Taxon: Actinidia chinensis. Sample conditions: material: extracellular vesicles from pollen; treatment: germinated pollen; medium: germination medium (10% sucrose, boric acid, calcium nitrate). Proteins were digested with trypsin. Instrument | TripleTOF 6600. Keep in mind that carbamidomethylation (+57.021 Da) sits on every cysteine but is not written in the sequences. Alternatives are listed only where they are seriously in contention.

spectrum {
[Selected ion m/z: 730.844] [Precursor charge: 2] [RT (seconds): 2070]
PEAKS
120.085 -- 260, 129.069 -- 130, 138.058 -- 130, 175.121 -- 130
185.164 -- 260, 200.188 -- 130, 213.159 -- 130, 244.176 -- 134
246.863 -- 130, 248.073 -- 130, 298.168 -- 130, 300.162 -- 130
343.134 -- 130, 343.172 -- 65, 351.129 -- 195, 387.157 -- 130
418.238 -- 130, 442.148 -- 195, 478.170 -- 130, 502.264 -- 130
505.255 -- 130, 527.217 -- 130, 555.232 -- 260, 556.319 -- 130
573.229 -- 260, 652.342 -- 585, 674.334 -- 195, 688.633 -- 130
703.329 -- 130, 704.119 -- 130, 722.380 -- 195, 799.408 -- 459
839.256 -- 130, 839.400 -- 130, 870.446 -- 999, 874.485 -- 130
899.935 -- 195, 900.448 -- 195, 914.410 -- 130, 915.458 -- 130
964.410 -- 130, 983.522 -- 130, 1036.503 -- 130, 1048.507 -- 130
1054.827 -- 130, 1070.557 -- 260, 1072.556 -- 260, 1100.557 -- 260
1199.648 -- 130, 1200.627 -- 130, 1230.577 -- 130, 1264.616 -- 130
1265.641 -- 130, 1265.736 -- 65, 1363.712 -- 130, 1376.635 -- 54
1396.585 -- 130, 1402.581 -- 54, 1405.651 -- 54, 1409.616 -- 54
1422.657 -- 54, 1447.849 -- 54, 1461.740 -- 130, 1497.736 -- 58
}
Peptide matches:
  ETCSIAFSFSGVR, near certain
Modified residues: only the fixed ones
Calculated mass: 1459.6766 Da
Matched intensity: 29%
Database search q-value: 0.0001
Neutral mass: 1459.673 Da
Stretches of unproven order: E1-T2, S8-F9, S10-V12
Peak annotations: 175.121: y1+ | 418.238: y4+ | 652.342: y6+ | 799.408: y7+ | 870.446: y8+ | 983.522: y9+ | 1070.557: y10+ | 1230.577: y11+ | 573.229: b5-H2O+